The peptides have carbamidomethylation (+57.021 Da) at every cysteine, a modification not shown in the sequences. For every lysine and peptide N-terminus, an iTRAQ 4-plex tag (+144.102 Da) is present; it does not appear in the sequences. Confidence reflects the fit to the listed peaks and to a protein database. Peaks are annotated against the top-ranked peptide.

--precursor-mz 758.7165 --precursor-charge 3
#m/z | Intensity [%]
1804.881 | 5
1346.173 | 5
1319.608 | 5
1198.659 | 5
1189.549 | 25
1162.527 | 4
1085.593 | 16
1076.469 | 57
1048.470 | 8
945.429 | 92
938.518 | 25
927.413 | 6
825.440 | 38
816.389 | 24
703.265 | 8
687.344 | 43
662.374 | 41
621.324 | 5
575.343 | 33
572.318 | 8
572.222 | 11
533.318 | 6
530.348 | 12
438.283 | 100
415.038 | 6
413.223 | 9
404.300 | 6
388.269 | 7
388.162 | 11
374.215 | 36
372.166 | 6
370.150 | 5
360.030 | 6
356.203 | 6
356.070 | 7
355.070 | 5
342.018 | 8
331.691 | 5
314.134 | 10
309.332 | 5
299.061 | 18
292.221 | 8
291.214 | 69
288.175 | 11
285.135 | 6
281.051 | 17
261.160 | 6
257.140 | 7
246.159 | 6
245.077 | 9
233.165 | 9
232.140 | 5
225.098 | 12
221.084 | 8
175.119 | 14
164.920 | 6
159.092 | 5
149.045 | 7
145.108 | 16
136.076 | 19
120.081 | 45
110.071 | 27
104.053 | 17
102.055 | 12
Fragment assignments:
imm(E) 102.06
imm(M) 104.05
imm(H) 110.07
imm(F) 120.08
imm(Y) 136.08
intact tag 145.11
int. SH 225.10
int. LF-CO 233.17
int. DE 245.08
b1+ 246.16
int. HF-CO 257.14
int. LF 261.16
int. HF 285.14
y3++ 288.18
y1+ 291.21
int. PTD 314.13
y4++ 331.69
b2-H2O+ 356.20
int. YSH-H2O 370.15
int. SHF 372.17
b2+ 374.22
int. YSH 388.16
y5++ 413.22
y2+ 438.28
int. PTDEE 572.22
b4+ 572.32
y3+ 575.34
y4+ 662.37
b5+ 687.34
int. PTDEEM 703.27
b6+ 816.39
y5+ 825.44
b7-H2O+ 927.41
y6+ 938.52
b7+ 945.43
a8+ 1048.47
b8+ 1076.47
y7+ 1085.59
b9+ 1189.55
b10-NH3+ 1319.61
Top candidate: TQPTDEEMLFIYSHFK - secure
Molecular formula: C99[13C]6H156N22[15N]2O30S
Calculated monoisotopic mass: 2273.1282 Da
Cleavages seen: 14 of 15
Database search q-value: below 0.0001
Protein match: Acyl-CoA-binding protein (Dbi, P31786)
Organism: Mus musculus
Measured neutral mass: 2273.128 Da
Order taken from the database: P3-T4

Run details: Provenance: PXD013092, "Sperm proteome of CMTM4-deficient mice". The sample was taken from Mus musculus. Conditions of this sample: material: sperm; itraq mix: Cmtm4 knockout and wild type. The protease here was trypsin. The instrument in this experiment was Q Exactive.